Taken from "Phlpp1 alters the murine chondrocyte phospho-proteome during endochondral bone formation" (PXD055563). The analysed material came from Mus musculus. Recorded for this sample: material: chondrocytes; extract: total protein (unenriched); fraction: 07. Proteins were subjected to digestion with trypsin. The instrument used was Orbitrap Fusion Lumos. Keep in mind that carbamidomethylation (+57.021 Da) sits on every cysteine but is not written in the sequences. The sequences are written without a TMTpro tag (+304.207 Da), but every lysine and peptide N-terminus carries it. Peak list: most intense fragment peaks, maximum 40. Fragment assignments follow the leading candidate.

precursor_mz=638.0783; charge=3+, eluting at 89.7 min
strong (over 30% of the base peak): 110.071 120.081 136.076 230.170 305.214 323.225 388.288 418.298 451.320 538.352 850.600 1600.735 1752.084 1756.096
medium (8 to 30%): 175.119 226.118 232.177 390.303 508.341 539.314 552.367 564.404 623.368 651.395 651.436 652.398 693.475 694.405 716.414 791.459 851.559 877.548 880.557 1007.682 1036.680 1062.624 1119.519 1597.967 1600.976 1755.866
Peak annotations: whole tag (305.214), a1 (390.303), b1 (418.298), y1 (451.320), y2 (538.352), y3 (651.436), b2 (850.600), b3 (1036.680), y6 (1062.624)
Likeliest peptide: LKWPQLSK - 0.99
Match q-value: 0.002
Protein: Retinoid-inducible serine carboxypeptidase (Scpep1, Q920A5)
Position in protein: 386-393
Taxon: Mus musculus